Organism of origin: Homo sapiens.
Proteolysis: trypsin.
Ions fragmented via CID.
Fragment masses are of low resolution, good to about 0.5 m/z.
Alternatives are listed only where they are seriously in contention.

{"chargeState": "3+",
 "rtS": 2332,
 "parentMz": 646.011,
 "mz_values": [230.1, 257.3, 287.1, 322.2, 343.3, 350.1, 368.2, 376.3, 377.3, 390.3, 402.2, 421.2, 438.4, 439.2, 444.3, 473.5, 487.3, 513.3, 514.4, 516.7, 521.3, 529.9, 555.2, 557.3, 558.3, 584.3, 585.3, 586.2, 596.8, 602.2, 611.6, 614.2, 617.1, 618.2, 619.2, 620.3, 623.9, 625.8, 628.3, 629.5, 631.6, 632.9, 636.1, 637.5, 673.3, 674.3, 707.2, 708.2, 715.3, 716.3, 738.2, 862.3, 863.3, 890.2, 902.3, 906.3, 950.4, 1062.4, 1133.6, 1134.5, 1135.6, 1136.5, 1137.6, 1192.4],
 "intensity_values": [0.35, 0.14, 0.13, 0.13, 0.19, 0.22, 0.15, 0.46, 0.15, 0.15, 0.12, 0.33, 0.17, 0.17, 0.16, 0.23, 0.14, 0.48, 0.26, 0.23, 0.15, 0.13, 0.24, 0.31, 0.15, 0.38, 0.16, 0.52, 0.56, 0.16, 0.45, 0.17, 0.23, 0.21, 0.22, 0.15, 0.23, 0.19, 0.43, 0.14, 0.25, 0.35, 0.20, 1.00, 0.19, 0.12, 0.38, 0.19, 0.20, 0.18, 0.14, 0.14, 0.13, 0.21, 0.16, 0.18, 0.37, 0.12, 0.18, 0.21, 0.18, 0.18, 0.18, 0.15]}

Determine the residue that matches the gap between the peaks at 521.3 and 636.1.
The match is aspartate (D): gap 114.8, residue mass 115.0.

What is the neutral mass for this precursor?
Neutral mass: 1935.011 Da; formula: (m/z − 1.00728) × 3.

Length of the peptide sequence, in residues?
Number of residues: 13.

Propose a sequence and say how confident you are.
[TMT6plex]-YQDAPAAQFMAHK[TMT6plex] (99%)

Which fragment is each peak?
257.3,y2++
376.3,y1+
377.3,y1+ isotope
438.4,b6++
513.3,y2+
521.3,b2+
584.3,y3+
585.3,y3+ isotope
611.6,b9++
619.2,b3-NH3+
636.1,b3+
707.2,b4+
715.3,y4+
862.3,y5+

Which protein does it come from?
Kelch-like ECH-associated protein 1 (KEAP1, Q14145), residues 85 to 97.

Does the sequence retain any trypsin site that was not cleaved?
No.

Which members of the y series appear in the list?
y1, y2, y3, y4 and y5.

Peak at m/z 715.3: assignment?
m/z 715.3 is due to y4+, that is, the last 4 residues (MAHK), charge 1+.